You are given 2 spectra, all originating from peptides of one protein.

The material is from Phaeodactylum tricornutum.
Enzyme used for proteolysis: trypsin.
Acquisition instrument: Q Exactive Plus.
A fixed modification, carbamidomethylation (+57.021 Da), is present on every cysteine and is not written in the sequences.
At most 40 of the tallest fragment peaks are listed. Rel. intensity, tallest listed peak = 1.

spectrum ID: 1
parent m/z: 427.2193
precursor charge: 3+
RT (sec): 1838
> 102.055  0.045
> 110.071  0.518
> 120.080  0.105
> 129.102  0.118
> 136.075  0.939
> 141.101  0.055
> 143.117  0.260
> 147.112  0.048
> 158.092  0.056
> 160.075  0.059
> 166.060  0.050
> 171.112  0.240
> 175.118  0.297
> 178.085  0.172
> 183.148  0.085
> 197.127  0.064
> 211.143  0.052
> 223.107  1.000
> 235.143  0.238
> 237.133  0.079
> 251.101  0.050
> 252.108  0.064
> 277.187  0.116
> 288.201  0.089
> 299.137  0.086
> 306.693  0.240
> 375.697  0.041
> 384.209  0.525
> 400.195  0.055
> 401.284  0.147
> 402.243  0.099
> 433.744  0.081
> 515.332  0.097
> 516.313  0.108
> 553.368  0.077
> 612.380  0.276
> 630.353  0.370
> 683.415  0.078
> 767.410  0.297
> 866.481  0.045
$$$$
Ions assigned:
110.071 H immonium
136.075 Y immonium
158.092 y1-NH3
175.118 y1
223.107 a2
237.133 VH internal
251.101 b2
252.108 HN internal
288.201 y2
375.697 y6-NH3++
384.209 y6++
400.195 YVH internal
401.284 y3
433.744 y7++
516.313 y4
630.353 y5
767.410 y6
866.481 y7
Best hit: SYYVHNDILR
Posterior probability: 99%
Other possibilities: nothing close

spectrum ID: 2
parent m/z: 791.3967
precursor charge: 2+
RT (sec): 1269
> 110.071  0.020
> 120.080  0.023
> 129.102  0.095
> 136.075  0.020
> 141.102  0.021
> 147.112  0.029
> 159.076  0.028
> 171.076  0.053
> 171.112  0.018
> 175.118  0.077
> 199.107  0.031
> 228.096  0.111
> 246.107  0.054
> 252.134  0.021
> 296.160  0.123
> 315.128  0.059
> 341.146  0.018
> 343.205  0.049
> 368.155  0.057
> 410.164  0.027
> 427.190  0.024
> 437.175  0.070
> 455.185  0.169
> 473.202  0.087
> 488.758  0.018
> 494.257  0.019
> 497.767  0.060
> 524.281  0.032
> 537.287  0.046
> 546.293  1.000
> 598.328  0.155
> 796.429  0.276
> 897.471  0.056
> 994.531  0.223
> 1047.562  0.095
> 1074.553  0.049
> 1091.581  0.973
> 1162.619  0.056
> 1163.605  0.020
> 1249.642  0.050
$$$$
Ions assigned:
159.076 GT internal
171.112 PT-CO internal
175.118 y1
199.107 PT internal
228.096 b3-H2O
246.107 b3
296.160 PPT internal
315.128 b4-H2O
343.205 y3
473.202 b6-H2O
488.758 y10-H2O++
494.257 PPTPT internal
497.767 y10++
537.287 y11-H2O++
546.293 y11++
598.328 y6
796.429 y8
897.471 y9
994.531 y10
1074.553 y11-NH3
1091.581 y11
1162.619 y12
1249.642 y13
Best hit: SGTSSAPPTPTPGTPAR
Posterior probability: 99%
Other possibilities: nothing close

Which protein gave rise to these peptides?
Uncharacterized protein (PTTT1_LOCUS9026, A0A8J9S419).

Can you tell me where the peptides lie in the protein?
SYYVHNDILR (163-172), SGTSSAPPTPTPGTPAR (304-320).

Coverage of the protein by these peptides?
Coverage 5% (27/526 residues).